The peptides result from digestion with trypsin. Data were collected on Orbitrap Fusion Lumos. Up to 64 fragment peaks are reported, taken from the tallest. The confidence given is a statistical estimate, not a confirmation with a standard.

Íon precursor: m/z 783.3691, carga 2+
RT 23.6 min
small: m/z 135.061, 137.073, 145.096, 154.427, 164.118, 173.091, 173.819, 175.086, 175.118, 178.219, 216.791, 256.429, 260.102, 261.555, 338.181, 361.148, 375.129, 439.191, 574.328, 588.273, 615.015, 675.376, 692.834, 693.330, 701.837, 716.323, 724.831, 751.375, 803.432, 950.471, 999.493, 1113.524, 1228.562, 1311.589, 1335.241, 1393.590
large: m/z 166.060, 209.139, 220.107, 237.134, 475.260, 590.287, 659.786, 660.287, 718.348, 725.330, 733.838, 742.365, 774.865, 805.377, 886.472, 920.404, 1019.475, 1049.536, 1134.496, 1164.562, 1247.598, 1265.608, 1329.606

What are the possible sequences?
{"VHTDYM[Oxidation]QTVAATGR": "99%"}

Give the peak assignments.
175.118: y1, 209.139: a2, 237.134: b2, 338.181: b3, 475.260: y5, 574.328: y6, 675.376: y7, 701.837: y13-CH4SO²⁺, 724.831: y13-H2O²⁺, 733.838: y13²⁺, 751.375: p-CH4SO²⁺, 803.432: y8, 886.472: y9-CH4SO, 950.471: y9, 1049.536: y10-CH4SO, 1113.524: y10, 1164.562: y11-CH4SO, 1228.562: y11, 1265.608: y12-CH4SO, 1311.589: y12-H2O, 1329.606: y12

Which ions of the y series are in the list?
y1, y5, y6, y7, y8, y9, y10, y11, y12 and y13.

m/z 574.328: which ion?
That peak, m/z 574.328, is y6: the last 6 residues (VAATGR), charge 1+.

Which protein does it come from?
DNA polymerase I (polA, A5FJH6), residues 675 to 688.